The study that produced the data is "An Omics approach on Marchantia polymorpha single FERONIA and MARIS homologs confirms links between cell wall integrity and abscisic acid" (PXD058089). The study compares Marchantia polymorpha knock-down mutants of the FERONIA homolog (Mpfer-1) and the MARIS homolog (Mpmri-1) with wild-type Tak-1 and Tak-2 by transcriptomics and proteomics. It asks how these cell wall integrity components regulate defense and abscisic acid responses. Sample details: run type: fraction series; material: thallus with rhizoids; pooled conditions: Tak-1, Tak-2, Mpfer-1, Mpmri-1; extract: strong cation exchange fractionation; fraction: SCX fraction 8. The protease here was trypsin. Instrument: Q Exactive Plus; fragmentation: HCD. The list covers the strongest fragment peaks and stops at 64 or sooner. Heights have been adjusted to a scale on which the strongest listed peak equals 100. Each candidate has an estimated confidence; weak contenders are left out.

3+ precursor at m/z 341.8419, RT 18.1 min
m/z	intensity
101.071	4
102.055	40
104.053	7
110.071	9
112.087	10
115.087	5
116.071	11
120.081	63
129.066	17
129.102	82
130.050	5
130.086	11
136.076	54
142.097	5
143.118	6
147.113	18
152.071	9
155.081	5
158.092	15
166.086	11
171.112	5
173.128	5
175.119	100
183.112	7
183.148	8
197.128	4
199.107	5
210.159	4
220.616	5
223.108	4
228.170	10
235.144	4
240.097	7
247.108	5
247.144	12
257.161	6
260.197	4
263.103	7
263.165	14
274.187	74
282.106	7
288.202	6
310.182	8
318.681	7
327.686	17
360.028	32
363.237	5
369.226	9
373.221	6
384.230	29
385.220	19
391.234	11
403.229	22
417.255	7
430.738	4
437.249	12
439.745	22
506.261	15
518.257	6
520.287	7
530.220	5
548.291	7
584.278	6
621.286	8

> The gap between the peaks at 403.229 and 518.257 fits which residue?
The interval measures 115.028 and matches aspartate (D), residue mass 115.027.

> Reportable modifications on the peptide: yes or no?
No, there is none to report.

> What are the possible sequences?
{"SIASFDEVR": "95%"}

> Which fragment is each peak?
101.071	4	?
102.055	40	E immonium
104.053	7	?
110.071	9	?
112.087	10	R-NH3 immonium
115.087	5	?
116.071	11	?
120.081	63	F immonium
129.066	17	?
129.102	82	?
130.050	5	?
130.086	11	?
136.076	54	?
142.097	5	?
143.118	6	?
147.113	18	?
152.071	9	?
155.081	5	?
158.092	15	y1-NH3
166.086	11	?
171.112	5	?
173.128	5	a2
175.119	100	y1
183.112	7	b2-H2O
183.148	8	?
197.128	4	?
199.107	5	?
210.159	4	?
220.616	5	?
223.108	4	?
228.170	10	?
235.144	4	?
240.097	7	?
247.108	5	?
247.144	12	?
257.161	6	y2-NH3
260.197	4	?
263.103	7	?
263.165	14	?
274.187	74	y2
282.106	7	?
288.202	6	?
310.182	8	?
318.681	7	?
327.686	17	?
360.028	32	?
363.237	5	?
369.226	9	?
373.221	6	?
384.230	29	?
385.220	19	y3-H2O
391.234	11	?
403.229	22	y3
417.255	7	?
430.738	4	?
437.249	12	?
439.745	22	?
506.261	15	b5
518.257	6	y4
520.287	7	?
530.220	5	?
548.291	7	?
584.278	6	?
621.286	8	b6

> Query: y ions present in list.
y1, y2, y3 and y4.

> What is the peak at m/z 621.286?
You are looking at b6 at m/z 621.286, which corresponds to the first 6 residues (SIASFD), charge 1+.

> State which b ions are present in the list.
b5 and b6.

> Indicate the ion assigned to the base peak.
m/z 175.119 is due to y1, that is, the last residue (R), charge 1+.